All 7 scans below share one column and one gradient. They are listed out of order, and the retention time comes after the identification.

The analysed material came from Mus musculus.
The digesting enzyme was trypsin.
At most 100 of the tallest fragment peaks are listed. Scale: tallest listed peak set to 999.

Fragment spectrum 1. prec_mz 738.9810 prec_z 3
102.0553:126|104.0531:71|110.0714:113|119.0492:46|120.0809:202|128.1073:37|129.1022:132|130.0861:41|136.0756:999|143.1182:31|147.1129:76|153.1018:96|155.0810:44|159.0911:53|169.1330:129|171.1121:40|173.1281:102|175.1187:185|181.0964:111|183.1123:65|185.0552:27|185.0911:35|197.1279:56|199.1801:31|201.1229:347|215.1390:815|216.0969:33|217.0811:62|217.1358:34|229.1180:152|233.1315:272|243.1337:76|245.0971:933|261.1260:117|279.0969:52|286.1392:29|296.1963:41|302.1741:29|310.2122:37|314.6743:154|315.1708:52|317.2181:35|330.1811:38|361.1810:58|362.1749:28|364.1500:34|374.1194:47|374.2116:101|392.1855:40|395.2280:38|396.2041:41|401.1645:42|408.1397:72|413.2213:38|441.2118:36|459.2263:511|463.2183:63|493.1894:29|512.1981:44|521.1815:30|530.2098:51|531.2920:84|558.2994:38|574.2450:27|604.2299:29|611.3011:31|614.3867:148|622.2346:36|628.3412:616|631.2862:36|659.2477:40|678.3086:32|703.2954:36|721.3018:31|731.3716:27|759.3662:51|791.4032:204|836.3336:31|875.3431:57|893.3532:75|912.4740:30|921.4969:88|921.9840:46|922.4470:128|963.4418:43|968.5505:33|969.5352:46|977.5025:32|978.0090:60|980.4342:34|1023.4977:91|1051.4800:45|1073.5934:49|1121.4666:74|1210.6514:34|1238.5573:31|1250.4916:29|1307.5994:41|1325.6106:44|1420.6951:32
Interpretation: VTFDEEN[Deamidated]GLDEYDEVPM[Oxidation]PV, probability 0.95
Annotation:
Imm-Y	136.0756
y2	215.1390
y4	459.2263
b2	201.1229
Imm-F	120.0809
Imm-E	102.0553
a2	173.1281
b8	893.3532
b10	1121.4666
int DEY	408.1397
Imm-M	104.0531
b2-18	183.1123
b4	463.2183
b8-18	875.3431
y2-18	197.1279
int DEE	374.1194
int N[Deamidated]GLD	401.1645
y4-64	395.2280
y5	558.2994
b3-18	330.1811
b6-18	703.2954
int TFD	364.1500
b6	721.3018
b7	836.3336
int TFDE	493.1894
b11	1250.4916
int N[Deamidated]GL	286.1392
y3	362.1749
b5-18	574.2450
Eluted at 120.6 min

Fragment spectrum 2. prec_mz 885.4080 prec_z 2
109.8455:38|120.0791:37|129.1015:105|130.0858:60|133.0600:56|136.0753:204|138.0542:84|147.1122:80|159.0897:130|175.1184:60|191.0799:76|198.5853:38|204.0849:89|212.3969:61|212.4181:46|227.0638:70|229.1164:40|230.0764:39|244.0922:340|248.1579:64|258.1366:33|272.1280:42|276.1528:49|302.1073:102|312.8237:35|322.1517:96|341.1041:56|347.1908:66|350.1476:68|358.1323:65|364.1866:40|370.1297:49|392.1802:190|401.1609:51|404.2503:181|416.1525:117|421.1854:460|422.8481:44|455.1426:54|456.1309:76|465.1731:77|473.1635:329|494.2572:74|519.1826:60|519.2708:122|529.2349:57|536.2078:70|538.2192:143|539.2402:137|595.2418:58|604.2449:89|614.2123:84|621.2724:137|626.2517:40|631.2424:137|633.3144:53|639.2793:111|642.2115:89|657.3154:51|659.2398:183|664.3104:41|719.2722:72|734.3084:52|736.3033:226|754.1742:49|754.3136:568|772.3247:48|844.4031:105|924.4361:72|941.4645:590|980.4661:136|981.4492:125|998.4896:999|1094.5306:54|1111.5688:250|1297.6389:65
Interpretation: DQNDWIGPPNNN[Deamidated]GVTK, probability 0.98
Annotation:
y10	998.4896
y9	941.4645
b6-18	754.3136
b2	244.0922
b4	473.1635
y11	1111.5688
b5	659.2398
y4	404.2503
int PPNNN[Deamidated]	538.2192
a5	631.2424
y10-18	980.4661
Imm-W	159.0897
y10-17	981.4492
y5	519.2708
int NDW	416.1525
y1-18	129.1015
y8	844.4031
b5-17	642.2115
y1	147.1122
b4-17	456.1309
y9-17	924.4361
b2-17	227.0638
y12	1297.6389
b3	358.1323
y2	248.1579
y1-17	130.0858
int PPNNN[Deamidated]G	595.2418
int NDWI	529.2349
b3-17	341.1041
y11-17	1094.5306
y6	633.3144
b6	772.3247
int ND	230.0764
Eluted at 80.0 min

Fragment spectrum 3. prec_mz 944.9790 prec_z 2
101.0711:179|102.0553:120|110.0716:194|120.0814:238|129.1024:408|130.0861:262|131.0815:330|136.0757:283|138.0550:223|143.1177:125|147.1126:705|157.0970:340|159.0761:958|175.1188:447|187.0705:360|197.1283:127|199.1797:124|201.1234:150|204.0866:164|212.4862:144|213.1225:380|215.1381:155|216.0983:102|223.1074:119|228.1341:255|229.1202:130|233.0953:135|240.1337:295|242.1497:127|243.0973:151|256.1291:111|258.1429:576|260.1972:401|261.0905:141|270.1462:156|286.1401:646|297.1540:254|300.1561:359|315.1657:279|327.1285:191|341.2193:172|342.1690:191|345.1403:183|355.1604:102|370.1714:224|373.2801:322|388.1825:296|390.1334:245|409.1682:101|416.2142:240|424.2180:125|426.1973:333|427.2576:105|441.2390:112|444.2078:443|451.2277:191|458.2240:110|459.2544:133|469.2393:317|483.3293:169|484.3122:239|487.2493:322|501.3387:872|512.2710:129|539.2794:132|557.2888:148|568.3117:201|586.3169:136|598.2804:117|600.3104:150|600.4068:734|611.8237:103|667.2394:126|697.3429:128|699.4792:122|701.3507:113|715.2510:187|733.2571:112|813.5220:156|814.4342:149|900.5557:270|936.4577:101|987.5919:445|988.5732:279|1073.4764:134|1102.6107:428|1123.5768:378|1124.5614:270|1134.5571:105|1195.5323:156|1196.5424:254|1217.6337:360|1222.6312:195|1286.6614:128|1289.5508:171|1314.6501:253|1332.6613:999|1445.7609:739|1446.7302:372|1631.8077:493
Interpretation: SAVGELS[Formyl]DDSSNVVQLIK, probability 0.90
Annotation:
y12	1332.6613
b2	159.0761
y4	501.3387
y13	1445.7609
y5	600.4068
y1	147.1126
int VGE	286.1401
b3	258.1429
y15	1631.8077
y9	987.5919
b5	444.2078
y10	1102.6107
y1-18	129.1024
y2	260.1972
int GE	187.0705
y11	1217.6337
int GEL	300.1561
int VG	157.0970
b5-18	426.1973
a2	131.0815
y3	373.2801
int SSNV	388.1825
b3-18	240.1337
b4	315.1657
y8	900.5557
y1-17	130.0861
int VQ	228.1341
b4-18	297.1540
y12-18	1314.6501
a5	416.2142
y4-17	484.3122
Imm-Q	101.0711
int VQL	341.2193
b13	1289.5508
y4-18	483.3293
y7	813.5220
y11-18^2+	600.3104
int LS[Formyl]-28	201.1234
b6	557.2888
b6-18	539.2794
int LS[Formyl]	229.1202
int QL	242.1497
y6	699.4792
Imm-E	102.0553
prec-17^2+	936.4577
Eluted at 118.7 min

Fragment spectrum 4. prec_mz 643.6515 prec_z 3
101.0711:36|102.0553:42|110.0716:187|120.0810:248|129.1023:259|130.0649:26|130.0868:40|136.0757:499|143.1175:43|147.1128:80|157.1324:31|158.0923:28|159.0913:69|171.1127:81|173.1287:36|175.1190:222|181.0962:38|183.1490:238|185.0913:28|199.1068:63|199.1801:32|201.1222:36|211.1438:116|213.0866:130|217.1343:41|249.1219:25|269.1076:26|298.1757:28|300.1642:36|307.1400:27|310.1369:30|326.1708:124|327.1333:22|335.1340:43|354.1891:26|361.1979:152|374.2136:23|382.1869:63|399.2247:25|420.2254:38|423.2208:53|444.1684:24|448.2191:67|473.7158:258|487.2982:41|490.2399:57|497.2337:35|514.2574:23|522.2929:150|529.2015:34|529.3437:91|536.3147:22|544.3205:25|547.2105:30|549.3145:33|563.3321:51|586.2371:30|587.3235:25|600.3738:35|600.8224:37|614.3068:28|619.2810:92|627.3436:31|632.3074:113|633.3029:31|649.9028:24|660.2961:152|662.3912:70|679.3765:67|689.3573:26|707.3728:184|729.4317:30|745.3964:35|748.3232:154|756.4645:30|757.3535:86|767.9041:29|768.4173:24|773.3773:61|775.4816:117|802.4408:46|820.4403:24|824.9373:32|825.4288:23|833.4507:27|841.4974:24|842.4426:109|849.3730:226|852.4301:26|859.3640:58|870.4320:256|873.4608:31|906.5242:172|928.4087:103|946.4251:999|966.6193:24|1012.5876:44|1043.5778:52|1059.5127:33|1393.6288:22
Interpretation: PIPDIGGGYIPTEEEWR, probability 0.98
Annotation:
y7	946.4251
Imm-Y	136.0757
y7^2+	473.7158
b9	870.4320
a2	183.1490
y6	849.3730
y1	175.1190
b8	707.3728
y5	748.3232
y2	361.1979
y11-17^2+	660.2961
int PD	213.0866
int IPD	326.1708
b2	211.1438
a9	842.4426
y7-18	928.4087
y4	619.2810
int IG	171.1127
Imm-W	159.0913
a8	679.3765
int PT	199.1068
y3	490.2399
b4	423.2208
int IG-28	143.1175
int GGGY	335.1340
Imm-E	102.0553
int PT-18	181.0962
int PDIGGG	497.2337
y8	1059.5127
int PTEEE	586.2371
y1-17	158.0923
int PD-28	185.0913
b8-18	689.3573
b9-18	852.4301
y12	1393.6288
b5	536.3147
Eluted at 119.8 min

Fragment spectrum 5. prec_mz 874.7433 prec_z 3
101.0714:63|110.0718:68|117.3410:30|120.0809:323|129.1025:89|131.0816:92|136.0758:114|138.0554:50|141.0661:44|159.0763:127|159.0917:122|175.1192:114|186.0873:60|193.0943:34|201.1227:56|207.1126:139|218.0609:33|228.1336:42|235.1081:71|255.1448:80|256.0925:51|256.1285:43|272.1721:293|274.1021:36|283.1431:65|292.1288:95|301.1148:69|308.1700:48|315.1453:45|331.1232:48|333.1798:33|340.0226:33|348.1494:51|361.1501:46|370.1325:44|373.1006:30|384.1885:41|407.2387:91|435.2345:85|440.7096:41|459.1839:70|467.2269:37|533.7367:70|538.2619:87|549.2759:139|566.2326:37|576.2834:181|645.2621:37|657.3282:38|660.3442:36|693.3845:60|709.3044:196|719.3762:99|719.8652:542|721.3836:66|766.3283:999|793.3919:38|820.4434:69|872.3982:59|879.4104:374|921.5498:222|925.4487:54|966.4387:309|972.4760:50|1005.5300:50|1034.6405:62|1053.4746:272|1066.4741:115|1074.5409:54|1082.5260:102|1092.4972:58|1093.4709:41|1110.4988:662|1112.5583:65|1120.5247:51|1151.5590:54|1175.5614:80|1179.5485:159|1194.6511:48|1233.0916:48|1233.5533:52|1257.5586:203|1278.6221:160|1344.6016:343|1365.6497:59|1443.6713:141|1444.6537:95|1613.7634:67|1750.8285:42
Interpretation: ASN[Deamidated]GQWQVHGIVSFGSSLGC[Carbamidomethyl]NYPR, probability 0.98
Annotation:
y6	766.3283
y10	1110.4988
y7	879.4104
y12	1344.6016
Imm-F	120.0809
y8	966.4387
y2	272.1721
y9	1053.4746
y11	1257.5586
y5	709.3044
b12	1278.6221
b11	1179.5485
y13	1443.6713
y4	549.2759
int SF-28	207.1126
b2	159.0763
Imm-W	159.0917
b10	1066.4741
y1	175.1192
Imm-Y	136.0758
y19^2+	1082.5260
int SFG	292.1288
a2	131.0816
int VHGI	407.2387
y3	435.2345
y2-17	255.1448
int SF	235.1081
b5	459.1839
b10^2+	533.7367
int N[Deamidated]GQ	301.1148
Imm-H	110.0718
y15	1613.7634
Imm-Q	101.0714
int GQ	186.0873
b13	1365.6497
b8	872.3982
y10-18	1092.4972
int SL	201.1227
a11	1151.5590
y17^2+	925.4487
b3-18	256.0925
int HGI	308.1700
b4	331.1232
int QW	315.1453
b2-18	141.0661
y16	1750.8285
int QV	228.1336
y10-17	1093.4709
b6	645.2621
b3	274.1021
int GC[Carbamidomethyl]	218.0609
Eluted at 115.5 min

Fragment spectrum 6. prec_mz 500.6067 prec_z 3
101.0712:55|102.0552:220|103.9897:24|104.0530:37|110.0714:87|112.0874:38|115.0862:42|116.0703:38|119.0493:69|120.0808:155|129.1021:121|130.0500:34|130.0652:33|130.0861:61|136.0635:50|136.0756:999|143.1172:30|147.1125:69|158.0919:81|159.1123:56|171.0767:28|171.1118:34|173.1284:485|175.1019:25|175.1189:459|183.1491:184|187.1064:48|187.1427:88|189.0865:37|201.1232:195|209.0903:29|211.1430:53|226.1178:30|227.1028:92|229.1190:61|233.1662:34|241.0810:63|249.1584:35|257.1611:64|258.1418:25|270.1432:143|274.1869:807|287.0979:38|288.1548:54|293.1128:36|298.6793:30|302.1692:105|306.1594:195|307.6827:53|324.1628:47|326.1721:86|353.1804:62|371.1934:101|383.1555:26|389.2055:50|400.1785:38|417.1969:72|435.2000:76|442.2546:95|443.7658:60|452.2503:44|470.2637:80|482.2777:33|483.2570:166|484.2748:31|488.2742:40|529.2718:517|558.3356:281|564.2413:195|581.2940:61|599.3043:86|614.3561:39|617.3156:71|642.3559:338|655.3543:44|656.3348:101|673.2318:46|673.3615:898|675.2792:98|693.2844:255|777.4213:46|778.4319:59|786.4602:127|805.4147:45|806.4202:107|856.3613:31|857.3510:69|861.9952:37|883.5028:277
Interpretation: TVTSVEPLN[Deamidated]GNLVR, probability 0.99
Annotation:
y6	673.3615
y2	274.1869
a2	173.1284
y1	175.1189
y5	558.3356
y8	883.5028
Imm-E	102.0552
b2	201.1232
int PL-28	183.1491
int VTS-18	270.1432
y7	786.4602
b3	302.1692
b4-18	371.1934
y6-17	656.3348
y8^2+	442.2546
int EP	227.1028
b6-18	599.3043
int VEP	326.1721
y1-17	158.0919
b5-18	470.2637
int TSVE	417.1969
b6	617.3156
y2-17	257.1611
int VE	229.1190
int SV-28	159.1123
int VTS	288.1548
int PL	211.1430
b4	389.2055
int SV	187.1064
b5	488.2742
Imm-R-17	112.0874
int N[Deamidated]GN	287.0979
int TS	189.0865
int EP-18	209.0903
int TS-18	171.0767
Eluted at 84.2 min

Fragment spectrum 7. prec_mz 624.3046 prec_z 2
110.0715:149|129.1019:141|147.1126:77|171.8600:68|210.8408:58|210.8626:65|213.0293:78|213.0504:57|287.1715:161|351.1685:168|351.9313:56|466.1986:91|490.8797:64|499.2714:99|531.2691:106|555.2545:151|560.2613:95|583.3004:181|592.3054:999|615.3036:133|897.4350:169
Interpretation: ADRPDKVN[Deamidated]GM[Oxidation]K, probability 0.99
Annotation:
prec-64^2+	592.3054
b8	897.4350
y3	351.1685
y3-64	287.1715
b5	555.2545
y1-18	129.1019
prec-18^2+	615.3036
y9^2+	531.2691
y9-64^2+	499.2714
y4	466.1986
y1	147.1126
Eluted at 15.5 min